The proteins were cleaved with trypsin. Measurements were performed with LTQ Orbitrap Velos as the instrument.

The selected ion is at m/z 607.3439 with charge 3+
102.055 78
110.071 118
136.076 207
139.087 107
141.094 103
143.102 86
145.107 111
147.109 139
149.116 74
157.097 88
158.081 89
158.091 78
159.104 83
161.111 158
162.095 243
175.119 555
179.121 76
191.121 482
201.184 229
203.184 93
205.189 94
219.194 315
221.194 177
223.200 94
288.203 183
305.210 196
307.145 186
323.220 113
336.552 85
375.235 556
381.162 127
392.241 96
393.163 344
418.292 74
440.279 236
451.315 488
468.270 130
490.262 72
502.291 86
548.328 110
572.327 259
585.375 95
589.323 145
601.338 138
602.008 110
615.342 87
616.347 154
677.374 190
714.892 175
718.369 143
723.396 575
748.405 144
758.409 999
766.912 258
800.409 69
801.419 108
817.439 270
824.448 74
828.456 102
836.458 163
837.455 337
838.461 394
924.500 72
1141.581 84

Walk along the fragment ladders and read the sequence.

Precursor m/z 607.3439, charge 3+, neutral mass 1819.010 Da.

For the y series, read from the C-terminus and start from water plus a proton (19.018):
y1 175.119: +156.101 = R
y2 288.203: +113.084 = L/I
y3 375.235: +87.032 = S
y4 490.262: +115.027 = D
y5 589.323: +99.061 = V
y6 718.369: +129.046 = E
y7 817.439: +99.070 = V
The whole peptide (MH+) lies 1002.58 above the last y ion, matching an unassigned stretch

The b series goes from the N-terminus, and its starting value is a proton (1.007):
b1 392.241: +391.234 = S with the terminal +304.21
b ion 548.328: +156.087 = a gap that may be R, or G + V (this step gives no order)
b ion 677.374: +129.046 = E
b ion 748.405: +71.031 = A

The complement of y 817.439 lies 255.18 from b 748.405: a gap that may be R + V (this step gives no order)

Together the steps give (+304.21)-S(156.087 Da)EA(255.18 Da)VEVDSLR, with each open stretch written as its mass. Leu and Ile weigh the same, so both are written L.

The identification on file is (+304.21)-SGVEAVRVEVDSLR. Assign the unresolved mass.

156.087 = GV (calculated 156.090)
255.18 = VR (calculated 255.170)
Whole peptide: calculated 1819.011 Da, measured 1819.010.

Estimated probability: 99%
Interpreted peaks: 102.055 is imm. E | 157.097 is int. GV | 158.091 is y1-NH3 | 175.119 is y1 | 288.203 is y2 | 305.210 is cleaved tag | 375.235 is y3 | 392.241 is b1 | 490.262 is y4 | 502.291 is b7^2 | 548.328 is b3 | 572.327 is y10^2 | 589.323 is y5 | 601.338 is p-H2O^3 | 616.347 is b9^2 | 677.374 is b4 | 714.892 is y13^2 | 718.369 is y6 | 723.396 is b11^2 | 748.405 is b5 | 758.409 is b12-NH3^2 | 766.912 is b12^2 | 800.409 is y7-NH3 | 817.439 is y7